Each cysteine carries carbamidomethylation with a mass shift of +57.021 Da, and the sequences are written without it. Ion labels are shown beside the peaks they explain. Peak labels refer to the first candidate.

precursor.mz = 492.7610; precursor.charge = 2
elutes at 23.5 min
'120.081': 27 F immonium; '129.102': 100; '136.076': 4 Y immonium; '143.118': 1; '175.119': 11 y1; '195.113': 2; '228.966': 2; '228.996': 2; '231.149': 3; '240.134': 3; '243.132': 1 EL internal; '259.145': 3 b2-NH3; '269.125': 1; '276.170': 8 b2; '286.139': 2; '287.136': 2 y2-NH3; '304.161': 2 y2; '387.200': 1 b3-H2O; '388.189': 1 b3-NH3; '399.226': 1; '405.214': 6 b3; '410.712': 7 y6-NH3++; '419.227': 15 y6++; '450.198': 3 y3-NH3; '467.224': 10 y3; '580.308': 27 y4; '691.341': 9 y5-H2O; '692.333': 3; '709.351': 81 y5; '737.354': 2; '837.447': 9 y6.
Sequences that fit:
- FKELYER (99%)
PTMs: none
Elemental formula: C46H69N11O13
Calculated monoisotopic mass: 983.5076 Da
Precursor mass error: -0.2 ppm
Explained intensity: 65%
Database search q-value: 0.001
Measured neutral mass: 983.507 Da
Stretches of unproven order: none

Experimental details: Sample details: organism: Metallosphaera javensis; material: whole cells; treatment: none (host monoculture). Proteolysis was carried out with trypsin. Mass spectrometer: Orbitrap Exploris 480. Fragmentation method: HCD.